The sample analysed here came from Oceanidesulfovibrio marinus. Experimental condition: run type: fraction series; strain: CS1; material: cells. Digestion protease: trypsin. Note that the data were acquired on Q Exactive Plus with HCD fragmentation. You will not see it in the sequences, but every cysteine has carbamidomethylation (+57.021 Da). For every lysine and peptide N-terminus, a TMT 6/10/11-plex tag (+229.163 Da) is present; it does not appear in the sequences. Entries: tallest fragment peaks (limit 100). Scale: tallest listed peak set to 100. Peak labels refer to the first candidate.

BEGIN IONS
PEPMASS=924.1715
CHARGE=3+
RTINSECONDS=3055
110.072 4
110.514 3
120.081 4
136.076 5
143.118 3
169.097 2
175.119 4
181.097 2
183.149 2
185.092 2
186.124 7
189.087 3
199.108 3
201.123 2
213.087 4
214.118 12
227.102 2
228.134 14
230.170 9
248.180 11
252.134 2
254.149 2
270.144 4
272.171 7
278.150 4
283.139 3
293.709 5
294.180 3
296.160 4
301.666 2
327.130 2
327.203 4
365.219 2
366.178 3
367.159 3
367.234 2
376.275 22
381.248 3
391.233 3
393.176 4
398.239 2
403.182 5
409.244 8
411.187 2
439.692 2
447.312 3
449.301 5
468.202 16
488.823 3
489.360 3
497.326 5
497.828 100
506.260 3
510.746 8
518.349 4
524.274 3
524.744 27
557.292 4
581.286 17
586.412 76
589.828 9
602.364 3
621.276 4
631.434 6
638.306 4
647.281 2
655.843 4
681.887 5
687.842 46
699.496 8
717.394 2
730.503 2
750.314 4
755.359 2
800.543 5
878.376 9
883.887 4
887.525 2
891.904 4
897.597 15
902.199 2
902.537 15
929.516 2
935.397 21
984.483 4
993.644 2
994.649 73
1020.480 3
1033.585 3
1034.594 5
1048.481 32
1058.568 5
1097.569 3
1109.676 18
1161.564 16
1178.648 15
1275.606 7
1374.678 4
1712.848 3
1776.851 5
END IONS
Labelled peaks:
| m/z | ion |
|---|---|
| 376.275 | y_1 +K |
| 489.360 | y_2 +I |
| 586.412 | y_3 +P |
| 293.709 | y_3(2+) |
| 699.496 | y_4 +L |
| 800.543 | y_5 +T |
| 897.597 | y_6 +P |
| 449.301 | y_6(2+) |
| 994.649 | y_7 +P |
| 497.828 | y_7(2+) |
| 1109.676 | y_8 +D |
| 621.276 | b_3 +EM[Oxidation]D |
| 750.314 | b_4 +E |
| 878.376 | b_5 +Q |
| 935.397 | b_6 +G |
| 1048.481 | b_7 +I |
| 1161.564 | b_8 +I |
| 1275.606 | b_9 +N |
| 1374.678 | b_10 +V |
| 1776.851 | b_14 |
| 488.823 | y_7-H2O(2+) |
| 984.483 | b_7-CH4SO |
| 1097.569 | b_8-CH4SO |
| 1712.848 | b_14-CH4SO |
| 1020.480 | a_7 |
| 181.097 | internal PT-H2O |
| 185.092 | internal DP-CO |
| 186.124 | internal NV-CO |
| 189.087 | internal ST |
| 199.108 | internal PT |
| 201.123 | internal TV |
| 213.087 | internal DP |
| 214.118 | internal NV |
| 228.134 | internal IN |
| 278.150 | internal PPT-H2O |
| 296.160 | internal PPT |
| 327.203 | internal INV |
| 398.239 | internal GIIN |
| 403.182 | internal STVD |
| 409.244 | internal PPTL |
| 411.187 | internal DPPT |
| 230.170 | cleaved tag |
Interpretation: EM[Oxidation]DEQGIINVSTVDPPTLPIK - very strong
Modified residues: oxidation on M2
Elemental formula: C116[13C]8H206N26[15N]2O40S
Precursor error: +1.8 ppm
Backbone bonds with an ion: 16 of 20
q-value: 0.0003
Measured neutral mass: 2769.493 Da
Order not fixed by the main ion series: E1-D3, S11-V13
Apparently also in the isolation window: TLNSQIFPGIQGGPLM[Oxidation]HVIAAK (3+, m/z 922.87): y_2 447.312, y_3 518.349, y_4 631.434, y_5 730.503, b_7 1033.585